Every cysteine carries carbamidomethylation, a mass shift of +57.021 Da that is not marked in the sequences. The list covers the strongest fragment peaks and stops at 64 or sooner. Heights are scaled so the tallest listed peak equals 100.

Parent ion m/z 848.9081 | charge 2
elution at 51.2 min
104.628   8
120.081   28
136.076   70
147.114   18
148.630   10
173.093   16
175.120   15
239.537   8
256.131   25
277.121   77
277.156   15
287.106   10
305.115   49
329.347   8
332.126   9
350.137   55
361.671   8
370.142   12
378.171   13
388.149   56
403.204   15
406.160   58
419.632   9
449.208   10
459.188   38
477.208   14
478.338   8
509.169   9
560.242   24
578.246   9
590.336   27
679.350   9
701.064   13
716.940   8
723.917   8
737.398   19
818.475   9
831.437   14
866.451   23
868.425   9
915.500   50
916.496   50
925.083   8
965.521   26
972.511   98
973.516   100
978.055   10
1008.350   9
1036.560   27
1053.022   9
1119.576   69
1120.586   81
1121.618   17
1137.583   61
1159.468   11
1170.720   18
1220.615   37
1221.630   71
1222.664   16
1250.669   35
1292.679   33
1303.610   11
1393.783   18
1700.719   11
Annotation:
175.120 y_1
590.336 y_5
915.500 y_8
972.511 y_9
1119.576 y_10
1220.615 y_11
305.115 b_2
406.160 b_3
578.246 b_5
287.106 b_2-H2O
388.149 b_3-H2O
459.188 b_4-H2O
560.242 b_5-H2O
277.121 a_2
378.171 a_3
120.081 Imm-F
916.496 y_8 isotope
973.516 y_9 isotope
1120.586 y_10 isotope
Ranking:
1) [Acetyl]-DFTATFGPLDSLNTR	confident, 99%
Molecular formula: C75H113N19O26 | Calculated mass: 1695.8104 Da | Precursor error: -5.2 ppm | Explained intensity: 52% | Cleavages seen: 8 of 14 | From protein: Pyruvate carboxylase, mitochondrial (PC, P11498) | Position in protein: 1022-1036 | Neutral mass: 1695.802 Da

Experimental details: The biological source of the sample is Homo sapiens. Peptides were generated by digestion with trypsin. Fragmented using HCD.